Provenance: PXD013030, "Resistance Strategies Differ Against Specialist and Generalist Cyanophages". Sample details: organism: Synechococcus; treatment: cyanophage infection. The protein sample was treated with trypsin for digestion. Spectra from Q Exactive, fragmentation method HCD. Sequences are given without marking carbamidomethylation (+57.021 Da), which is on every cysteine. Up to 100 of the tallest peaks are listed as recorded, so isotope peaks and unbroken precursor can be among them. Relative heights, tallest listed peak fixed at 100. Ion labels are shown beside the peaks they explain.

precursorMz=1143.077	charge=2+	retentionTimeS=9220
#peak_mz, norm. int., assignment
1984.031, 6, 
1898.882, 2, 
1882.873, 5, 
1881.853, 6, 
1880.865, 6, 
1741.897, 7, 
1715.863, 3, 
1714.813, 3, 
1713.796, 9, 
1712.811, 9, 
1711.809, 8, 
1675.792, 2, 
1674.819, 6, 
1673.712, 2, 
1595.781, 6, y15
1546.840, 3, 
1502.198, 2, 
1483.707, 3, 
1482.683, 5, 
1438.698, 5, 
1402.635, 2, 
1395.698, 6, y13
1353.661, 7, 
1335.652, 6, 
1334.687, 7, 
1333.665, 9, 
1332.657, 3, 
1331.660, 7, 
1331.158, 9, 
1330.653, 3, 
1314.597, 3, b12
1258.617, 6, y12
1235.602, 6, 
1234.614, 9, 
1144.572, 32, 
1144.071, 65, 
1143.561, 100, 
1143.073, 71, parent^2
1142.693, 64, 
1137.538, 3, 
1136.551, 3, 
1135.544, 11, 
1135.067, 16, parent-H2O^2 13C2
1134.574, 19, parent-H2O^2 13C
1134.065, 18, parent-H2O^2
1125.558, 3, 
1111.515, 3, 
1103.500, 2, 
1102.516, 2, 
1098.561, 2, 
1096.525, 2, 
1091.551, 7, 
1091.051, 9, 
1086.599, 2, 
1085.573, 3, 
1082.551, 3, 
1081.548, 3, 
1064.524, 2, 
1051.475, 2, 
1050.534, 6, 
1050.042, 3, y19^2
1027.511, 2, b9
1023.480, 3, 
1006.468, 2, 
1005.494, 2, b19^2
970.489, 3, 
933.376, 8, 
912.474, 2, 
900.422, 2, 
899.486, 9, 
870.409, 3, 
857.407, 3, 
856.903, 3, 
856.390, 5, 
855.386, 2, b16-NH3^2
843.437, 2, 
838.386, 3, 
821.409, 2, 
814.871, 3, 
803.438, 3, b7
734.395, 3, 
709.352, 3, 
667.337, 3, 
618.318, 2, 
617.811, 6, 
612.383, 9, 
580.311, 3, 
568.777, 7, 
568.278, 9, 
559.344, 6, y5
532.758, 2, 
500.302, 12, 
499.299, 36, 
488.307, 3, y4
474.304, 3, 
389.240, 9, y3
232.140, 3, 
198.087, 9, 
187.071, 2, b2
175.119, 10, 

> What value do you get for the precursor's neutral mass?
Result 2284.139 Da; calc: (m/z − 1.00728) × 2.

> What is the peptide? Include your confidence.
EGIYVQLSHN[Deamidated]GDGQQVAVLEK
Chance of being right: 0.90